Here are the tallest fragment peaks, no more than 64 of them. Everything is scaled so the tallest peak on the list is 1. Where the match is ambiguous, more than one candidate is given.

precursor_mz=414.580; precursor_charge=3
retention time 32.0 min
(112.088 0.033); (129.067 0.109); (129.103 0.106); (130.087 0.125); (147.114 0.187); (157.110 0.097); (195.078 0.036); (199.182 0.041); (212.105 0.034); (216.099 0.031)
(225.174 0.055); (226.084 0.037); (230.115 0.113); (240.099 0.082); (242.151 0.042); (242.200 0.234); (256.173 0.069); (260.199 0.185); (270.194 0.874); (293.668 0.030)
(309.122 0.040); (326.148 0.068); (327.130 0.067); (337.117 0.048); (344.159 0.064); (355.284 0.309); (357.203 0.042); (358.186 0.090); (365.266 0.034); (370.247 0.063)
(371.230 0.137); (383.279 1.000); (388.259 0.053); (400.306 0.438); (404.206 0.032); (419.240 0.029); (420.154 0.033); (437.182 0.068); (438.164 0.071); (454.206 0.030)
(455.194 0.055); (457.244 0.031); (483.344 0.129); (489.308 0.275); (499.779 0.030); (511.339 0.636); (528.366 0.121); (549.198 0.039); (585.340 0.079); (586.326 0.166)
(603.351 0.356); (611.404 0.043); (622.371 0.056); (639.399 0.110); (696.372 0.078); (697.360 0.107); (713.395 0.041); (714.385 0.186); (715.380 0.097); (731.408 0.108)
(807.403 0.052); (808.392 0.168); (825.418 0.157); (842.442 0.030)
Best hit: RLLQQNTQLK (prob. 0.90)
PTMs: none
Chemical formula: C53H96N18O16
Calculated monoisotopic mass: 1240.7252 Da
Protein's organism: Homo sapiens
Assignments: 112.088 = immonium R-NH3, 129.103 = y1-H2O, 130.087 = y1-NH3, 147.114 = y1, 212.105 = int TQ-H2O, 216.099 = int NT, 230.115 = int TQ, 242.151 = int LQ, 242.200 = a2, 256.173 = b4²⁺, 260.199 = y2, 270.194 = b2, 293.668 = y5-NH3²⁺, 326.148 = int QNT-H2O, 344.159 = int QNT, 355.284 = a3, 357.203 = y6-H2O²⁺, 365.266 = b3-H2O, 370.247 = y3-H2O, 371.230 = y3-NH3, 383.279 = b3, 388.259 = y3, 419.240 = b7-NH3²⁺, 457.244 = int NTQL, 483.344 = a4, 489.308 = y4, 511.339 = b4, 585.340 = y5-H2O, 586.326 = y5-NH3, 603.351 = y5, 611.404 = a5, 622.371 = b5-NH3, 639.399 = b5, 713.395 = y6-H2O, 714.385 = y6-NH3, 731.408 = y6, 842.442 = y7-NH3

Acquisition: Sample organism: Homo sapiens. Peptides were fragmented with HCD.